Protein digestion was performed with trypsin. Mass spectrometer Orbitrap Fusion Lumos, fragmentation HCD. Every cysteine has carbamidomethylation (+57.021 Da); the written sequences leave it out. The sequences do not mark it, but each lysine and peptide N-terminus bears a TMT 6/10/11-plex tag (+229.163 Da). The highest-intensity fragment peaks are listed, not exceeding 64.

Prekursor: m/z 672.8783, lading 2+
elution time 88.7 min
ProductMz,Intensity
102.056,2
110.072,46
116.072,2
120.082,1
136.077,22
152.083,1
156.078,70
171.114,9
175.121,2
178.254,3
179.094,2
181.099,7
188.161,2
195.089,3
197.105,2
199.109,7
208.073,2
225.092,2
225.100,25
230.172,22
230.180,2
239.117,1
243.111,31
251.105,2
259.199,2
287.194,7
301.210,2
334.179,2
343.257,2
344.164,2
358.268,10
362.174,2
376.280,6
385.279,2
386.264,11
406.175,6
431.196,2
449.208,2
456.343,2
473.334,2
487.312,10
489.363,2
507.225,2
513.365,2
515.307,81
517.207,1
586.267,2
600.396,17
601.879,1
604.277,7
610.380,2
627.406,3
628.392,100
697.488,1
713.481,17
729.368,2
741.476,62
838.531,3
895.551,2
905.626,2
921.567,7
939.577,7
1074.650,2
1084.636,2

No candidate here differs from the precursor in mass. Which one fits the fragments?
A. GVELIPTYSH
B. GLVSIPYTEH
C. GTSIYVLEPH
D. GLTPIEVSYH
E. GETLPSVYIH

The answer is A.

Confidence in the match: confident
Ion assignments:
mz,ion
156.078,y1+
243.111,y2+
406.175,y3+
507.225,y4+
604.277,y5+
287.194,b1+
386.264,b2+
515.307,b3+
628.392,b4+
741.476,b5+
838.531,b6+
939.577,b7+
225.100,y2-H2O+
586.267,y5-H2O+
610.380,b4-H2O+
921.567,b7-H2O+
1084.636,b8-H2O+
259.199,a1+
358.268,a2+
487.312,a3+
600.396,a4+
713.481,a5+
171.114,int PT-CO
181.099,int PT-H2O
199.109,int PT
251.105,int YS
344.164,int PTY-H2O
362.174,int PTY
449.208,int PTYS
102.056,Imm-E
110.072,Imm-H
136.077,Imm-Y
230.172,intact tag